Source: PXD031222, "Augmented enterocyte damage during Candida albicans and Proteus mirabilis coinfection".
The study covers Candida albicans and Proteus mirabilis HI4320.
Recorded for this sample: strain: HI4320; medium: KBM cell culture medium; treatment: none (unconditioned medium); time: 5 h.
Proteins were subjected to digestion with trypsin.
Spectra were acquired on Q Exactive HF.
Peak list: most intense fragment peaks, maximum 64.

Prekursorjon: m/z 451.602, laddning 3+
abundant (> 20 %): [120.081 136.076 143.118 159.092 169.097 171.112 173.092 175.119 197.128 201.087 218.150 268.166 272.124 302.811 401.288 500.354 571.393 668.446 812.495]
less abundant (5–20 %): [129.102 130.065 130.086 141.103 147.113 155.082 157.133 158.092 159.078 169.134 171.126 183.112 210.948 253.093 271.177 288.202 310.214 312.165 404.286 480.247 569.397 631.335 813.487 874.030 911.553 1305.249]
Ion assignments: y1 +R = 175.12, y2 +I = 288.20, y3 +I = 401.29, y4 +V = 500.35, y5 +A = 571.39, y6 +P = 668.45, y8 +GS = 812.50, y9 +V = 911.55, b2 +AV = 171.11, y1-17 = 158.09, y2-17 = 271.18, a2 = 143.12, int. PA-28 = 141.10, int. PA = 169.10, int. AE-28 = 173.09, int. AE = 201.09, int. PAV = 268.17, int. AEA = 272.12
Peptide: AVAEAVGSPAVIIR, 99%
Mods: none
Chemical formula: C60H105N17O18
Share of listed intensity explained: 61%
Measured neutral mass: 1351.784 Da
Residues the ladder does not order: A1-V2, A3-A5, G7-S8